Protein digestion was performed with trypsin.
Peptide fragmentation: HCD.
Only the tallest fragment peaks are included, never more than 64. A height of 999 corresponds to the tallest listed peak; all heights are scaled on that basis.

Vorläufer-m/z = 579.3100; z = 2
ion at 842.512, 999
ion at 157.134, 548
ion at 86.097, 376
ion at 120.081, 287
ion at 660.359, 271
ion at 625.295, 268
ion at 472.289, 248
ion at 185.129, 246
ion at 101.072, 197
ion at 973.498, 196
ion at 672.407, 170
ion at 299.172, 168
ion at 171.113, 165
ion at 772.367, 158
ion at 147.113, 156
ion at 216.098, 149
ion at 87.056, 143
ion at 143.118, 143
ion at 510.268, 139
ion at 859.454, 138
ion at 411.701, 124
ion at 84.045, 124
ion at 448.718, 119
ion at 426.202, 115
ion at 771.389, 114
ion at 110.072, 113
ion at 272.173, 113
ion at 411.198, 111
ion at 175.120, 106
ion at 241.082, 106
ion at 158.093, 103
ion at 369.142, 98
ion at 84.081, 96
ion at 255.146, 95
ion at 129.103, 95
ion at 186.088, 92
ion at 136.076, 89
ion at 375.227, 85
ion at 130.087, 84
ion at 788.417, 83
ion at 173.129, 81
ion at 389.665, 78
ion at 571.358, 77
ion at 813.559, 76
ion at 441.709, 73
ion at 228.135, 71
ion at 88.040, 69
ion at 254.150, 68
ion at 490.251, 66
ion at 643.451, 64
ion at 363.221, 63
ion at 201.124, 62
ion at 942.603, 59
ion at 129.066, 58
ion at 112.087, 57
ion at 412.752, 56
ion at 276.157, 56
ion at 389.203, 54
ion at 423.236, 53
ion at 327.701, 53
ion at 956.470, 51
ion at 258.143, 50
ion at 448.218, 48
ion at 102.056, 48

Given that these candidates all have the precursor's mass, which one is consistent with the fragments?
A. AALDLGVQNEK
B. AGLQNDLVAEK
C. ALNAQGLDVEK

(C)
Matched fragment ions of the b and y series: 2 for A, 4 for B and 10 for C.

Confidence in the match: 99%
Fragment annotation:
mz,ion
147.113,y1
276.157,y2
375.227,y3
490.251,y4
660.359,y6
788.417,y7
859.454,y8
973.498,y9
185.129,b2
299.172,b3
129.103,y1-H2O
130.087,y1-NH3
258.143,y2-H2O
771.389,y7-NH3
956.470,y9-NH3
157.134,a2
84.045,imm. E-H2O
84.081,imm. K-NH3
86.097,imm. L/I
87.056,imm. N
88.040,imm. D
101.072,imm. Q
102.056,imm. E